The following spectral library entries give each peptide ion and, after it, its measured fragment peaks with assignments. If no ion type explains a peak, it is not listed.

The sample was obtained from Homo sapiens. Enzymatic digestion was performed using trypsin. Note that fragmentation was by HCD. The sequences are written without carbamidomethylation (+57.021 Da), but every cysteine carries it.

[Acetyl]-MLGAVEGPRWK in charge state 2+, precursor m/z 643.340
102.055 4 imm. E
104.053 4 imm. M
129.066 4 internal GA
129.102 24 y_1-H2O
130.086 4 y_1-NH3
143.118 5 internal LG-CO
146.063 7 a_1
147.113 18 y_1
171.113 19 internal LG
174.059 13 b_1
228.134 4 internal GAV
229.118 5 internal VE
242.149 12 internal LGA
287.142 36 b_2
344.164 100 b_3
415.202 49 b_4
436.241 6 y_7++
471.759 6 y_8++
500.272 27 y_9++
556.815 38 y_10++
586.347 6 y_4
772.411 72 y_6
871.477 47 y_7
942.513 17 y_8
999.539 76 y_9
Confidence: 0.99